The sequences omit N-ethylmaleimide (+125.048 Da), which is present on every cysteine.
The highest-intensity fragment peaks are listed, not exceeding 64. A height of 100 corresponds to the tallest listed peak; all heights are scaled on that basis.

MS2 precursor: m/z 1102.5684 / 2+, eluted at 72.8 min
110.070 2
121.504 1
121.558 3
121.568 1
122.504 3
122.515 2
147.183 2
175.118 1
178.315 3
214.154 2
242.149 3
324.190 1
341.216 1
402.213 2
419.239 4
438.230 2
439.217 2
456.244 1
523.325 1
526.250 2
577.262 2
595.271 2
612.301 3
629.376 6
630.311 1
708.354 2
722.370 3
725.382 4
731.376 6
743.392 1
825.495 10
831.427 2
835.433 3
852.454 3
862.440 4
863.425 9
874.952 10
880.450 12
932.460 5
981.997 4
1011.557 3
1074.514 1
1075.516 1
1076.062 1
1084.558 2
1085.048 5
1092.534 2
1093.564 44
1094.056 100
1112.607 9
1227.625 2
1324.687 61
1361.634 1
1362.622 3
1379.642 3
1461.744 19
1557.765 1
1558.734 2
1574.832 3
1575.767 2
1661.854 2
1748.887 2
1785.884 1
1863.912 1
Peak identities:
110.070 → Imm-H
175.118 → y1
214.154 → a2
242.149 → b2
324.190 → b3-NH3
341.216 → b3
402.213 → y3-NH3
419.239 → y3
438.230 → b4-H2O
439.217 → b4-NH3
456.244 → b4
526.250 → b5-NH3
612.301 → b6-H2O
629.376 → y5
630.311 → b6
722.370 → y13-H2O++
725.382 → b7-H2O
731.376 → y13++
743.392 → b7
825.495 → y7
831.427 → y15++
852.454 → a8
862.440 → b8-H2O
863.425 → b8-NH3
874.952 → y16++
880.450 → b8
932.460 → y17++
981.997 → y18++
1011.557 → y9
1074.514 → b10-H2O
1075.516 → b10-NH3
1092.534 → b10
1093.564 → parent-H2O++
1094.056 → parent-NH3++
1112.607 → y10
1227.625 → y11
1324.687 → y12
1361.634 → b13-H2O
1362.622 → b13-NH3
1379.642 → b13
1461.744 → y13
1557.765 → b15-H2O
1558.734 → b15-NH3
1574.832 → y14
1575.767 → b15
1661.854 → y15
1748.887 → y16
1785.884 → b17
1863.912 → y17
Putative peptide: QLVDSSIHPDTGEPVPLPFR [99%]
Formula: C99H154N26O31; Bonds covered: 14 of 19; Measured neutral mass: 2203.122 Da; Stretches of unproven order: Q1-L2, G12-E13, P14-V15, P16-L17, P18-F19

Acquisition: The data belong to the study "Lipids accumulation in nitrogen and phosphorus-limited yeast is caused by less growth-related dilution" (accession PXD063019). Species listed for the study: Yarrowia lipolytica and Rhodotorula toruloides. Sample details: strain: IFO0880; material: cells; method: label-free data-dependent acquisition, Orbitrap Fusion Lumos. enzyme=trypsin. Tandem mass spectra were obtained by HCD.